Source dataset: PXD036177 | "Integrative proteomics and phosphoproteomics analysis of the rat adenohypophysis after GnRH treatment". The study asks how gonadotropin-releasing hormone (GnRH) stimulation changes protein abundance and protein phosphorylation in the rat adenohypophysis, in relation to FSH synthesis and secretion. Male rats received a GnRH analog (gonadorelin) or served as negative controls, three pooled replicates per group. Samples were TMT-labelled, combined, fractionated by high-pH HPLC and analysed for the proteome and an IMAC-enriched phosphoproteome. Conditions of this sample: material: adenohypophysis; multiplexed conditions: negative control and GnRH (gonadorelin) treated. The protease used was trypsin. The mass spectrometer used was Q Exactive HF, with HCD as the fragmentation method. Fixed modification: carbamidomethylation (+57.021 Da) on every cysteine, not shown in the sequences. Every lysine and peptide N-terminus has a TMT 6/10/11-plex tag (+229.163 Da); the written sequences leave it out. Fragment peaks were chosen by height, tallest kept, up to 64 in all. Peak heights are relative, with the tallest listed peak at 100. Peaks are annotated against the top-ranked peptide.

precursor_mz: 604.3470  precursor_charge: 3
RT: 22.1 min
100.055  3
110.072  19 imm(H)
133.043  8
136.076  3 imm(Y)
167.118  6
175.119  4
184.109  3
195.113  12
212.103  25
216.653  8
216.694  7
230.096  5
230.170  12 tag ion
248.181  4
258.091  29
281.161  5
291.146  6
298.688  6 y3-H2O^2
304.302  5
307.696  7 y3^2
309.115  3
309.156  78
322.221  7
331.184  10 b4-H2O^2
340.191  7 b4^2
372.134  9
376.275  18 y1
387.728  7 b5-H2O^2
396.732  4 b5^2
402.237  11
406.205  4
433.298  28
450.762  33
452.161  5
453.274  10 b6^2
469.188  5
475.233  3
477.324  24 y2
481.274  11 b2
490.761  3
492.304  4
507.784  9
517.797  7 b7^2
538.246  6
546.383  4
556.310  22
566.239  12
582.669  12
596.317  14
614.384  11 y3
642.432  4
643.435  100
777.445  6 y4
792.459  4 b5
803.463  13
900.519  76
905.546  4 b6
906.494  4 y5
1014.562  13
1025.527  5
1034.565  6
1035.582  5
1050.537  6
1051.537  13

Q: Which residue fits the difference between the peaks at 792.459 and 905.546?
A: gap=113.087; residue=leucine or isoleucine (L/I); residue mass=113.084

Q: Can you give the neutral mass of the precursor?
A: Take the m/z, subtract 1.00728, multiply what remains by 3, and you get 1810.019 Da.

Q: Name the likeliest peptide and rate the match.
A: NHPTLIEYHTK
How sure: near certain